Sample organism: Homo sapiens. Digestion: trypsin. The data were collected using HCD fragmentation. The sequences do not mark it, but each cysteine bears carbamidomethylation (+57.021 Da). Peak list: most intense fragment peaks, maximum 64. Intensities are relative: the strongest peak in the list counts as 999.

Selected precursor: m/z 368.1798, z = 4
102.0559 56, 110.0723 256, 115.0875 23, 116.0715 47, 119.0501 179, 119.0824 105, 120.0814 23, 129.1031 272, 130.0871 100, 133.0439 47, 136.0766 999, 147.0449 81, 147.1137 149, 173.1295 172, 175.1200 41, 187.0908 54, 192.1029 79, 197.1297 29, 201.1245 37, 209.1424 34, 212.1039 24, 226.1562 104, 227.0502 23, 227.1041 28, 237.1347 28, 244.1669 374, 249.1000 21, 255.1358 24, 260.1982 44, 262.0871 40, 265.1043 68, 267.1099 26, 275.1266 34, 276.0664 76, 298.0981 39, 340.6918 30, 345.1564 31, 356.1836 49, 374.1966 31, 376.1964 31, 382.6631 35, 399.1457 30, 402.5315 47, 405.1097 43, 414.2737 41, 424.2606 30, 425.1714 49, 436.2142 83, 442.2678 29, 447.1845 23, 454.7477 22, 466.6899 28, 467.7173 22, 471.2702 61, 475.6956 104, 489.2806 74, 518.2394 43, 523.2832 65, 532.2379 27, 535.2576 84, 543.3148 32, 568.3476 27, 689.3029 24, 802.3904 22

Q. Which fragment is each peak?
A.
- y1+, 147.1137
- y2+, 244.1669
- y4+, 414.2737
- y5+, 543.3148
- y6++, 340.6918
- y8++, 454.7477
- y9++, 523.2832
- y10+++, 402.5315
- y11+++, 436.2142
- y1-H2O+, 129.1031
- y1-NH3+, 130.0871
- y2-H2O+, 226.1562
- internal HV-CO, 209.1424
- internal HV, 237.1347
- internal TC, 262.0871
- internal Q[Deamidated]H, 267.1099
- internal CH, 298.0981
- internal TCH, 399.1457
- E immonium, 102.0559
- H immonium, 110.0723
- C(cam) immonium, 133.0439
- Y immonium, 136.0766

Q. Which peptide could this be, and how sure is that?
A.
1. YTCHVQ[Deamidated]HEGLPK	0.99

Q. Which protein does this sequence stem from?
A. HLA class I histocompatibility antigen, A alpha chain (HLA-A, P04439), residues 281 to 292 (other genes whose proteins hold it: 1).

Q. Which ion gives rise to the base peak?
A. The ion Y immonium gives the peak at m/z 136.0766; it corresponds to the immonium ion of tyrosine.

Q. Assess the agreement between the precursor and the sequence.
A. With a calculated m/z of 368.1765, the error comes to +9.0 ppm.

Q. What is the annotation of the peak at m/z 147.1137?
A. The peak at m/z 147.1137 is the ion y1+, which here means the last residue (K), charge 1+.